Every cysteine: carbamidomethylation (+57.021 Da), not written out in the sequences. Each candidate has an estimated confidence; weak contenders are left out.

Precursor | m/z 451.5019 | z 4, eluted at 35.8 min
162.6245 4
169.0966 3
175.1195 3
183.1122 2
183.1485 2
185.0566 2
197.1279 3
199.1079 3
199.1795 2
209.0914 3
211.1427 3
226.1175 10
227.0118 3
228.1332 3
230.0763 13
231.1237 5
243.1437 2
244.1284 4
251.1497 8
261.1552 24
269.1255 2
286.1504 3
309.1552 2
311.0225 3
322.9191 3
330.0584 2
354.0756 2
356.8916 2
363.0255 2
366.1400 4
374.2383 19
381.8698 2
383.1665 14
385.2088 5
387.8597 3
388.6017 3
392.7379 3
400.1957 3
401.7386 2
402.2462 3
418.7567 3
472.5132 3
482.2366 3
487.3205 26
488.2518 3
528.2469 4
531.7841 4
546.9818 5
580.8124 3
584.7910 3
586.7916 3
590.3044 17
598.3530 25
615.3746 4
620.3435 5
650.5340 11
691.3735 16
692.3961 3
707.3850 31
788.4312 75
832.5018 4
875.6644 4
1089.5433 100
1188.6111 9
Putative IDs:
  DNIKHVPGGGNVQILNK (0.99)
Mods: none
Chemical formula: C78H131N25O24
Mass error: -0.8 ppm
Intensity explained: 50%
Bonds covered: 8 of 16
Observed mass: 1801.978 Da
Annotated peaks:
162.6245 4 unassigned
169.0966 3 unassigned
175.1195 3 unassigned
183.1122 2 unassigned
183.1485 2 unassigned
185.0566 2 unassigned
197.1279 3 VP internal
199.1079 3 unassigned
199.1795 2 unassigned
209.0914 3 unassigned
211.1427 3 unassigned
226.1175 10 unassigned
227.0118 3 unassigned
228.1332 3 NI internal
230.0763 13 b2
231.1237 5 unassigned
243.1437 2 y2-H2O
244.1284 4 y2-NH3
251.1497 8 unassigned
261.1552 24 y2
269.1255 2 PGGG internal
286.1504 3 unassigned
309.1552 2 unassigned
311.0225 3 unassigned
322.9191 3 unassigned
330.0584 2 unassigned
354.0756 2 unassigned
356.8916 2 unassigned
363.0255 2 unassigned
366.1400 4 unassigned
374.2383 19 y3
381.8698 2 unassigned
383.1665 14 PGGGN internal
385.2088 5 unassigned
387.8597 3 unassigned
388.6017 3 unassigned
392.7379 3 unassigned
400.1957 3 unassigned
401.7386 2 unassigned
402.2462 3 unassigned
418.7567 3 unassigned
472.5132 3 unassigned
482.2366 3 PGGGNV internal
487.3205 26 y4
488.2518 3 b10 2+
528.2469 4 unassigned
531.7841 4 unassigned
546.9818 5 unassigned
580.8124 3 unassigned
584.7910 3 unassigned
586.7916 3 unassigned
590.3044 17 b5-H2O
598.3530 25 unassigned
615.3746 4 y5
620.3435 5 unassigned
650.5340 11 unassigned
691.3735 16 unassigned
692.3961 3 unassigned
707.3850 31 b6
788.4312 75 unassigned
832.5018 4 unassigned
875.6644 4 unassigned
1089.5433 100 b11
1188.6111 9 b12

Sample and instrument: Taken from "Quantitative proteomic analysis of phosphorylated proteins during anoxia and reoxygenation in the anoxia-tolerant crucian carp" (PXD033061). The sample was prepared from Carassius carassius. Recorded for this sample: material: brain; extract: phosphopeptides (TiO2 enrichment). Protein cleavage by trypsin. Acquisition was done on Q Exactive.